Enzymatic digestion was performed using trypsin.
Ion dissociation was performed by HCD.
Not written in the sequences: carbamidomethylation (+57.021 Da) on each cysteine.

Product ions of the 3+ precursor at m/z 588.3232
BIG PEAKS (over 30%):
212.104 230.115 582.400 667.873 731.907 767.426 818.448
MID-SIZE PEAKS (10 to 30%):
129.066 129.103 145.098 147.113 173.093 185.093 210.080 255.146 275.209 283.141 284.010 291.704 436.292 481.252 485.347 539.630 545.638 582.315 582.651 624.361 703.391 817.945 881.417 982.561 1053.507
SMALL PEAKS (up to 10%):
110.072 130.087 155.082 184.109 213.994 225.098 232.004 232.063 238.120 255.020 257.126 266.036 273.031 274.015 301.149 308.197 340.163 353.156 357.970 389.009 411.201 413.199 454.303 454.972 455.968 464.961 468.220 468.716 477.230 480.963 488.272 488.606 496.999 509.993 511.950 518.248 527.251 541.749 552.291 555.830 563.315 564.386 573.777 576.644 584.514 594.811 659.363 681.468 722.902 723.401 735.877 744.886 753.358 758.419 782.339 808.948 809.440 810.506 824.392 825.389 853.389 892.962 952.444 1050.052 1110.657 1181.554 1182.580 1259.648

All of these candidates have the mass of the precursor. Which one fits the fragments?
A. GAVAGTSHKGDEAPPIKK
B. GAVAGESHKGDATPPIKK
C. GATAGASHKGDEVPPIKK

C: GATAGASHKGDEVPPIKK. In terms of matched b and y ions, the counts are 10 for A, 9 for B and 23 for C.

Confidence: confident, 99%
Matched peaks:
110.072 → immonium H
129.066 → b2
129.103 → y1-H2O
130.087 → y1-NH3
145.098 → int. AT-CO
147.113 → y1
155.082 → int. AT-H2O
173.093 → int. AT
212.104 → b3-H2O
225.098 → int. SH
230.115 → b3
275.209 → y2
283.141 → b4-H2O
291.704 → y5²⁺
301.149 → b4
308.197 → int. PPI
340.163 → b5-H2O
353.156 → int. GASH
411.201 → b6-H2O
436.292 → int. PPIK
468.220 → b11-H2O²⁺
468.716 → b11-NH3²⁺
477.230 → b11²⁺
485.347 → y4
511.950 → y15³⁺
541.749 → b12²⁺
545.638 → y16³⁺
555.830 → y10²⁺
582.315 → precursor-H2O³⁺
582.400 → y5
582.651 → precursor-NH3³⁺
624.361 → y11²⁺
659.363 → y12-NH3²⁺
667.873 → y12²⁺
681.468 → y6
703.391 → y13²⁺
722.902 → y14-H2O²⁺
723.401 → y14-NH3²⁺
731.907 → y14²⁺
735.877 → b16-H2O²⁺
744.886 → b16²⁺
758.419 → y15-H2O²⁺
767.426 → y15²⁺
808.948 → y16-H2O²⁺
809.440 → y16-NH3²⁺
810.506 → y7
817.945 → y16²⁺
818.448 → y16²⁺ M+1
982.561 → y9
1110.657 → y10
1181.554 → b13